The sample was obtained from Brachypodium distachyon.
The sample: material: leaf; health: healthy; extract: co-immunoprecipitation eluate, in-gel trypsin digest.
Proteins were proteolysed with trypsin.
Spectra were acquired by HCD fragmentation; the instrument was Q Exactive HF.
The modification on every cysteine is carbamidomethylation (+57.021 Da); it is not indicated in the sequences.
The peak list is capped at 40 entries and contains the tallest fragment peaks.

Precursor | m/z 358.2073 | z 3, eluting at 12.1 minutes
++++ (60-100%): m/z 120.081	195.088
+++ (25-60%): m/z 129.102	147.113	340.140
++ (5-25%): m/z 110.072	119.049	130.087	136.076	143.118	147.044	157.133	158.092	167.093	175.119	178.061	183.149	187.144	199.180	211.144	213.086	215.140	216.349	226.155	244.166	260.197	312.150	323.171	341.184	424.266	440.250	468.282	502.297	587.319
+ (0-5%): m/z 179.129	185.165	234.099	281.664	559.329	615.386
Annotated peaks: 147.113 [y1+] | 260.197 [y2+] | 179.129 [y3++] | 226.155 [b2+] | 341.184 [b3+] | 440.250 [b4+] | 587.319 [b5+] | 129.102 [y1-H2O+] | 130.087 [y1-NH3+] | 468.282 [y4-H2O+] | 323.171 [b3-H2O+] | 559.329 [a5+] | 120.081 [imm. F]
Leading candidate: KPDVFEPLK [confident, 99%]
Formula: C51H81N11O14
Error: +3.4 ppm
Bonds covered: 7 of 8
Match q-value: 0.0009
Precursor neutral mass: 1071.600 Da
Order not shown by the fragments: K1-P2